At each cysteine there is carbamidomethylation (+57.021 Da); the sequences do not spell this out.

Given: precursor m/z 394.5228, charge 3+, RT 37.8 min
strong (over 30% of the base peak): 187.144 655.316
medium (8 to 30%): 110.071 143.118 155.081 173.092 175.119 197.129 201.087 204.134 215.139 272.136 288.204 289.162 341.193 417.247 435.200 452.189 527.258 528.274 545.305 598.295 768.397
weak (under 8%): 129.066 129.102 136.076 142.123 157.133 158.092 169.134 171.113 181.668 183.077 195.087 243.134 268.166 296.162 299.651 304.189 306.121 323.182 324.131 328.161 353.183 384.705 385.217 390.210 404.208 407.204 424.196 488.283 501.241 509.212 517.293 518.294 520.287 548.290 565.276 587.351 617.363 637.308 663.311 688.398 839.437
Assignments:
136.076,imm(Y)
158.092,y1-NH3+
175.119,y1+
272.136,b2+
289.162,y3+
390.210,y4+
407.204,a3+
435.200,b3+
501.241,y5-H2O+
663.311,b5+
Best candidate: RDYLDETGGR - high, 90%
Modified residues: none
Intensity explained: 13%
Backbone bonds with an ion: 6 of 9
Protein match: Uncharacterized oxidoreductase Rv3410c (guaB3, P9WKI5)
Neutral mass: 1180.547 Da
Apparently also in the isolation window: TIEALGAGEHGK [z=3] - y2+ 204.134, b2+ 215.139, y3+ 341.193, y5+ 527.258, y6+ 598.295, y7+ 655.316, y8+ 768.397, y9+ 839.437

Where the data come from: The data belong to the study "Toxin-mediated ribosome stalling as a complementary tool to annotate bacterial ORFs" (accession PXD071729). In terms of species, the sample is from Mycobacterium tuberculosis H37Rv. Digestion: trypsin. MS instrument: Orbitrap Eclipse.